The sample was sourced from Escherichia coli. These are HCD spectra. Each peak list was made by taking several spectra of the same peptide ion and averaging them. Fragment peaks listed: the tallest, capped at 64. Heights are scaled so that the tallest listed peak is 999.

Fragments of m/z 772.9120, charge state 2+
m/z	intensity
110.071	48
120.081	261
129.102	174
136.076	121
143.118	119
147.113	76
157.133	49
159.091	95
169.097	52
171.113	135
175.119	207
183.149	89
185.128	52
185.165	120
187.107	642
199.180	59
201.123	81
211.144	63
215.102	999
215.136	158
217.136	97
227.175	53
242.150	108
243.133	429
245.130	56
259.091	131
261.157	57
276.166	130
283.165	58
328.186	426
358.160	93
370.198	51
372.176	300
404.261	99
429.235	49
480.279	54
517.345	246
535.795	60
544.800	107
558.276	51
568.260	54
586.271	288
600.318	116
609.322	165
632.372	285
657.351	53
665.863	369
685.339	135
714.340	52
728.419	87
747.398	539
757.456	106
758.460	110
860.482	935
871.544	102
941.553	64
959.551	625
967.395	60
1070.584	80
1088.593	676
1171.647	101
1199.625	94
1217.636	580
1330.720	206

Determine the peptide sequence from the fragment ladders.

Precursor m/z 772.9120 at 2+ works out to 1543.809 Da neutral mass.

y ladder as read from the C-terminus, with water plus a proton (19.018) as the base:
y1 175.119: +156.101 = R
y2 276.166: +101.047 = T
y3 404.261: +128.095 = K
y4 517.345: +113.084 = L/I
y5 632.372: +115.027 = D
y6 747.398: +115.026 = D
y7 860.482: +113.084 = L/I
y8 959.551: +99.069 = V
y9 1088.593: +129.042 = E
y10 1217.636: +129.043 = E
y11 1330.720: +113.084 = L/I
From the last y ion up to MH+: 214.10 = possibly D + V

The b series is read from the N-terminus and starts from a proton (1.007):
b2 215.102: +214.095 = possibly D + V
b3 328.186: +113.084 = L/I
b5 586.271: +258.085 = maybe E + E
b6 685.339: +99.068 = V

These singly charged ions give only part of the sequence: (214.095 Da)LEEVLDDLKTR. L is written for L/I.

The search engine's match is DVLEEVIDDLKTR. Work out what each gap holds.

DV accounts for the 214.095 gap (calc. 214.095).
Whole peptide: calculated 1543.809 Da, measured 1543.809.

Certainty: confident, 99%
Assignments:
y1	175.119
a2	187.107
b2	215.102
int(LE-28)	215.136
int(LE)	243.133
int(EE)	259.091
y2	276.166
b3	328.186
int(EEV)	358.160
int(LEE)	372.176
y3	404.261
y8(2+)	480.279
y4	517.345
y9-18(2+)	535.795
y9(2+)	544.800
a5	558.276
b5-18	568.260
b5	586.271
y10-18(2+)	600.318
y10(2+)	609.322
y5	632.372
y11-17(2+)	657.351
y11(2+)	665.863
b6	685.339
y6	747.398
y7	860.482
y8	959.551
y9-18	1070.584
y9	1088.593
y10-18	1199.625
y10	1217.636
y11	1330.720